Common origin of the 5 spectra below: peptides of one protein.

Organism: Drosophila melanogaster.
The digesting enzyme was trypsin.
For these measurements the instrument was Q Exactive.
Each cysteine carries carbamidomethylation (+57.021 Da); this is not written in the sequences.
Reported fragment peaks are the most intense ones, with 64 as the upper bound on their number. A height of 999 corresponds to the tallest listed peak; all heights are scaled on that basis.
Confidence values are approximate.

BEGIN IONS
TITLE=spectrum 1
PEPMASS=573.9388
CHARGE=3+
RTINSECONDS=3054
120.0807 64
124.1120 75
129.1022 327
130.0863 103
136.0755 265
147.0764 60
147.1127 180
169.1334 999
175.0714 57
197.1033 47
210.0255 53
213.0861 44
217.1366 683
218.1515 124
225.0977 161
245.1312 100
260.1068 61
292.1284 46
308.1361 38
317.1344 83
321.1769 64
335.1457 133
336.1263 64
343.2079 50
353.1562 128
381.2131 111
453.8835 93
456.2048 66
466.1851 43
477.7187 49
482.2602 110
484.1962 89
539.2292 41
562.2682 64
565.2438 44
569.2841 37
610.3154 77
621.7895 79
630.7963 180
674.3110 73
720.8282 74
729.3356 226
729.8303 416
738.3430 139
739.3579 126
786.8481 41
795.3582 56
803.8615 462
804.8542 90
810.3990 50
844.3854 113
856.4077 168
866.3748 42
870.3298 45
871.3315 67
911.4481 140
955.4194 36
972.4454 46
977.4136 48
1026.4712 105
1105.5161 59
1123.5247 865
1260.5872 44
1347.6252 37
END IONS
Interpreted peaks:
129.1022	y1-H2O+
130.0863	y1-NH3+
136.0755	immonium Y
147.1127	y1+
197.1033	internal-SH-CO
213.0861	internal-PD
217.1366	a2+
218.1515	y2+
225.0977	internal-SH
245.1312	b2+
260.1068	internal-MQ
335.1457	internal-QSH-H2O
353.1562	internal-QSH
381.2131	y3+
482.2602	y4+
484.1962	internal-MQSH
562.2682	y10++
610.3154	y5+
621.7895	y11-H2O++
630.7963	y11++
674.3110	y12++
729.3356	y13-H2O++
729.8303	y13-NH3++
738.3430	y13++
739.3579	y6+
803.8615	y14++
810.3990	y7+
911.4481	y8+
1026.4712	y9+
1105.5161	y10-H2O+
1123.5247	y10+
1260.5872	y11+
1347.6252	y12+
Top hit: LMQSHPDTAEQTYAK
Confidence: secure, 99%
Not ruled out: nothing close

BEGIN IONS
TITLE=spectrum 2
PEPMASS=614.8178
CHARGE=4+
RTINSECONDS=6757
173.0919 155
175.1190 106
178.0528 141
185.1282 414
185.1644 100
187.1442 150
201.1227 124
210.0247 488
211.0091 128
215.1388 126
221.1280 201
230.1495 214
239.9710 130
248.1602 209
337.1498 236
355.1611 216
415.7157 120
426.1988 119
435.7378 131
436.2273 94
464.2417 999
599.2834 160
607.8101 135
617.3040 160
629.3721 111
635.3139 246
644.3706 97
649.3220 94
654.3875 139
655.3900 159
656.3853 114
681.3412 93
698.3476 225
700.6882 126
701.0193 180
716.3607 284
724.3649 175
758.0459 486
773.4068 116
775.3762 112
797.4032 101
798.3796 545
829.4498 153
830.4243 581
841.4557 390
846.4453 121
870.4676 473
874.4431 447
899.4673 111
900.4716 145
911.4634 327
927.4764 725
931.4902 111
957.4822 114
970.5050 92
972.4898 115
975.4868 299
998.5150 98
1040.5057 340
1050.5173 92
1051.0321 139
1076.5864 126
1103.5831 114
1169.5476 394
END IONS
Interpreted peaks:
185.1282	b2+
230.1495	y2-H2O+
248.1602	y2+
617.3040	y5-H2O+
635.3139	y5+
649.3220	y10++
700.6882	y17+++
701.0193	y17+++ isotope
724.3649	y18+++
758.0459	y19+++
798.3796	y6+
911.4634	y7+
957.4822	y15++
1040.5057	y8+
1050.5173	y17++
1169.5476	y9+
Top hit: AITAADRPYVTKEELYCNLTK
Confidence: secure, 99%
Not ruled out: nothing close

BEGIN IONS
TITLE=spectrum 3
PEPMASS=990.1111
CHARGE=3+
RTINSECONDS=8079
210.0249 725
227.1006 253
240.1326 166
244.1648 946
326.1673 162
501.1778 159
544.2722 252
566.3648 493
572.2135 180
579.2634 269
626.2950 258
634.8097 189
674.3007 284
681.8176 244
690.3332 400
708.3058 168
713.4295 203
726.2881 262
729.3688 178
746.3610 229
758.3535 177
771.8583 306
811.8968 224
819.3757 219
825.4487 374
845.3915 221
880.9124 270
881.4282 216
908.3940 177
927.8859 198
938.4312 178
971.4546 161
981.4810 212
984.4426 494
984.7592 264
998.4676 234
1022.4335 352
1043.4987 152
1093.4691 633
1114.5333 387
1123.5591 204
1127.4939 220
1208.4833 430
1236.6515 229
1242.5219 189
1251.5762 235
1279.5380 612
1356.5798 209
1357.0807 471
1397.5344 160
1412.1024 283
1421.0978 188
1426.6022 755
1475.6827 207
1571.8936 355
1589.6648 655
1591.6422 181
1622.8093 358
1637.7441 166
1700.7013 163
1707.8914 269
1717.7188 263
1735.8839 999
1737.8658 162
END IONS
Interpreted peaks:
240.1326	b2-NH3+
579.2634	y4+
626.2950	b11++
681.8176	b12-NH3++
690.3332	b12++
708.3058	y5+
771.8583	b13++
845.3915	b14++
880.9124	b15++
908.3940	y7+
927.8859	y15++
938.4312	b16++
984.4426	precursor-NH3+++
1022.4335	y8+
1043.4987	b9+
1093.4691	y9+
1114.5333	b10+
1127.4939	y19++
1208.4833	y10+
1242.5219	y21++
1251.5762	b11+
1279.5380	y11+
1356.5798	y23++
1357.0807	y23++ isotope
1412.1024	y24-NH3++
1426.6022	y12+
1589.6648	y13+
1700.7013	y14-NH3+
1717.7188	y14+
Top hit: KQDLDDSLQAHQYFADANEAESWMR
Confidence: secure, 99%
Not ruled out: nothing close

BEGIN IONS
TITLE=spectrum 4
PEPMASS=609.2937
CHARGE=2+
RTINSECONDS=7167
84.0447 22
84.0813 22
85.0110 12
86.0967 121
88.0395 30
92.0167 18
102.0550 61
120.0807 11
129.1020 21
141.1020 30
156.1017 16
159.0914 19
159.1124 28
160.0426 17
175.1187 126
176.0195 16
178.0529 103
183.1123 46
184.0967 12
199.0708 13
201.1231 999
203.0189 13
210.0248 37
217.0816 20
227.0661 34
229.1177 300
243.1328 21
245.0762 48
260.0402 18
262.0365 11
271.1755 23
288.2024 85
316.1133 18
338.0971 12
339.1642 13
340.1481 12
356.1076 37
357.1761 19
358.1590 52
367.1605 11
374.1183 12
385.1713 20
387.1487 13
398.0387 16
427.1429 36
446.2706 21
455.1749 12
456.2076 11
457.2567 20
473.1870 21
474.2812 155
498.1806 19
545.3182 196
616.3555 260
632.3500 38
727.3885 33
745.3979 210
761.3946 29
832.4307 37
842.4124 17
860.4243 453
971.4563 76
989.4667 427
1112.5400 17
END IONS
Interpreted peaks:
84.0447	immonium E-H2O
86.0967	immonium L/I
88.0395	a1+
102.0550	immonium E
159.0914	immonium W
175.1187	y1+
201.1231	a2+
217.0816	internal-ED-CO
227.0661	internal-ED-H2O
229.1177	b2+
243.1328	internal-LE
245.0762	internal-ED
271.1755	y2-NH3+
288.2024	y2+
316.1133	internal-DEA
340.1481	b3-H2O+
356.1076	internal-EDE-H2O
358.1590	b3+
374.1183	internal-EDE
387.1487	internal-DEAA
455.1749	b4-H2O+
457.2567	y3-NH3+
473.1870	b4+
474.2812	y3+
545.3182	y4+
616.3555	y5+
727.3885	y6-H2O+
745.3979	y6+
842.4124	y7-H2O+
860.4243	y7+
971.4563	y8-H2O+
989.4667	y8+
Top hit: DLEDEAAWIR
Confidence: secure, 99%
Not ruled out: nothing close

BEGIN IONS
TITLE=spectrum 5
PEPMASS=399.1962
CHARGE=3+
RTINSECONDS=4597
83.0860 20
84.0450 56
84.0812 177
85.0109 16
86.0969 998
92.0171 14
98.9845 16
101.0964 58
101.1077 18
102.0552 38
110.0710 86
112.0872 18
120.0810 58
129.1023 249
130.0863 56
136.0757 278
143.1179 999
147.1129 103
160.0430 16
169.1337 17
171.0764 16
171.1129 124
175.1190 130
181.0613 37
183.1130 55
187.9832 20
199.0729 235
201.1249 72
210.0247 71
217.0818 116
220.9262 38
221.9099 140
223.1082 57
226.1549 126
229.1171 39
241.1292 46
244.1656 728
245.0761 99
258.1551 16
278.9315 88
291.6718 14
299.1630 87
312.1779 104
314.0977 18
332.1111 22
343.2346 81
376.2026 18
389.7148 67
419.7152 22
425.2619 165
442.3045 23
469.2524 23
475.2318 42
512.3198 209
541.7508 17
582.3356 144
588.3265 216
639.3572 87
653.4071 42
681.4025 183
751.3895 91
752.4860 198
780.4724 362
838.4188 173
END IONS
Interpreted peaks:
84.0450	immonium E-H2O
86.0969	immonium L/I
102.0552	immonium E
110.0710	immonium H
112.0872	immonium R-NH3
136.0757	immonium Y
175.1190	y1+
201.1249	a2+
229.1171	b2+
312.1779	y2+
314.0977	internal-DES-H2O
332.1111	internal-DES
376.2026	y5++
419.7152	y6++
425.2619	y3+
475.2318	y7-H2O++
541.7508	y8++
588.3265	y4+
751.3895	y5+
838.4188	y6+
Top hit: LDESYYLHR
Confidence: secure, 99%
Not ruled out: nothing close

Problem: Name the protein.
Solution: Spectrin alpha chain (alpha-Spec, P13395).